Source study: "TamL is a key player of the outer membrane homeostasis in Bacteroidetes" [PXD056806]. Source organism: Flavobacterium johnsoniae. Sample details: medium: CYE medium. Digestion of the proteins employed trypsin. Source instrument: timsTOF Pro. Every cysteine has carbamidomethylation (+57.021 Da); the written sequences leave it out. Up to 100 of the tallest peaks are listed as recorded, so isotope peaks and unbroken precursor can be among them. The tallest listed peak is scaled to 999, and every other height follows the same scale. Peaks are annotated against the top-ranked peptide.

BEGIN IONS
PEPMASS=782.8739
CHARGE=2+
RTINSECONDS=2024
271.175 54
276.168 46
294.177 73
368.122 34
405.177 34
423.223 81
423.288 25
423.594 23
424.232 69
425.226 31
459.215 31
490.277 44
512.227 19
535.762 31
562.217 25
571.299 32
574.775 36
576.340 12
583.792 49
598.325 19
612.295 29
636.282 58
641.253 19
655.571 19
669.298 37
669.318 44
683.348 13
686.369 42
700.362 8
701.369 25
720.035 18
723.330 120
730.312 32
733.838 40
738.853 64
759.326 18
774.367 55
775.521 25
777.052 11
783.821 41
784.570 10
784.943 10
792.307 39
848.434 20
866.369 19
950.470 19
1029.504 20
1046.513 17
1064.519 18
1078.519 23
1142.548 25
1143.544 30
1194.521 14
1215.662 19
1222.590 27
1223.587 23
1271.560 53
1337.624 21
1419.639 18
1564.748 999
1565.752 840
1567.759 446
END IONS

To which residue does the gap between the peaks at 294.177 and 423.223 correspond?
The gap equals 129.046 and corresponds to glutamate (E), which has a residue mass of 129.043.

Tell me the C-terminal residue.
Lysine, written K.

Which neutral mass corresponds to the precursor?
(m/z − 1.00728) × 2 = 1563.733 Da.

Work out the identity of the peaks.
276.168: y2-H2O+; 294.177: y2+; 423.223: y3+; 574.775: y10-NH3++; 636.282: b12++; 669.318: y12++; 774.367: prec-NH3++; 866.369: b9+; 950.470: y7+; 1046.513: y9-H2O+; 1064.519: y9+; 1222.590: y11+; 1223.587: y11+ M+1; 1271.560: b12+; 1337.624: y12+

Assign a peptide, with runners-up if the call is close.
VQDGTGGNHYIEFK
Confidence: 0.99

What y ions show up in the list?
y2, y3, y7, y9, y11 and y12.

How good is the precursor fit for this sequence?
The theoretical m/z is 782.8732, which gives an error of +0.9 ppm.

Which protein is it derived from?
Uncharacterized protein (SAMN05444388_108177, A0A1M5RL74), residues 197 to 210.

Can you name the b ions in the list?
b9 and b12.